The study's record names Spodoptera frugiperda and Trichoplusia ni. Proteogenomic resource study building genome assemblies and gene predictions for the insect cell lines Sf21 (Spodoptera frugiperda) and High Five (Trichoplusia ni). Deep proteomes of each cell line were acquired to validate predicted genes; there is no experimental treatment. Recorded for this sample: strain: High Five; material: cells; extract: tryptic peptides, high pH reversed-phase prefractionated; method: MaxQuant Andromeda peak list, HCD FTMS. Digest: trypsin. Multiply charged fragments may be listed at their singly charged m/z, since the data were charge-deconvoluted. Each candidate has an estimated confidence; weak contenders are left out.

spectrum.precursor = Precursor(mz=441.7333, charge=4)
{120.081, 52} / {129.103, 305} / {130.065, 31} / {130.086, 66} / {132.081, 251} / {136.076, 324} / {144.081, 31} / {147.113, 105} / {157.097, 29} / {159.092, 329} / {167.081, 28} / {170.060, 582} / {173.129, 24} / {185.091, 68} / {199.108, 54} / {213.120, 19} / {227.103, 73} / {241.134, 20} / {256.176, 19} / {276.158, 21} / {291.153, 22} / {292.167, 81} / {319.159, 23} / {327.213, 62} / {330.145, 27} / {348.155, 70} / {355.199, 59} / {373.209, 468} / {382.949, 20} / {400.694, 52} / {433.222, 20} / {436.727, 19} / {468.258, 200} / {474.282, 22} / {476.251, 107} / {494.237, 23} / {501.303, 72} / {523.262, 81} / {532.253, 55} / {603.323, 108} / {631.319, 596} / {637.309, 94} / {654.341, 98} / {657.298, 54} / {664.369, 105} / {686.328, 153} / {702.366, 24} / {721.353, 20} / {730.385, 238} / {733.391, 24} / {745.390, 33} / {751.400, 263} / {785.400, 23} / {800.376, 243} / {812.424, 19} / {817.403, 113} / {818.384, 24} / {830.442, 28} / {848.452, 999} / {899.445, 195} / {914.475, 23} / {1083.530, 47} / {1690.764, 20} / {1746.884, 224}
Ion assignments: 147.11: y1 +K, 276.16: y2 +E, 373.21: y3 +P, 501.30: y4 +K, 664.37: y5 +Y, 751.40: y6 +S, 848.45: y7 +P, 654.34: b5, 817.40: b6 +Y, 129.10: y1-H2O, 130.09: y1-NH3, 355.20: y3-H2O, 733.39: y6-H2O, 830.44: y7-H2O, 213.12: b3-NH3++, 637.31: b5-NH3, 319.16: b5-NH3++, 800.38: b6-NH3, 400.69: b6-NH3++, 899.45: b7-NH3, 1083.53: b9-NH3, 157.10: internal PS-CO, 167.08: internal PS-H2O, 185.09: internal PS, 199.11: internal PE-CO, 227.10: internal PE, 256.18: internal VR, 292.17: internal YK, 330.15: internal PSY-H2O, 348.16: internal PSY, 468.26: internal VRPD, 476.25: internal PSYK, 532.25: internal RPDY, 136.08: Y immonium, 159.09: W immonium
Best match: WVRPDYVPSYKPEK, confident
Modified residues: none | Molecular formula: C84H122N20O22 | Theoretical neutral mass: 1762.9043 Da | Precursor error: -0.1 ppm | Intensity explained: 63% | Bond coverage: 9 of 13 | Protein match: Small ribosomal subunit protein uS15m (LOC113494267, A0A7E5VJ66) | Protein's organism: Trichoplusia ni | Observed mass: 1762.904 Da | Order taken from the database: W1-D5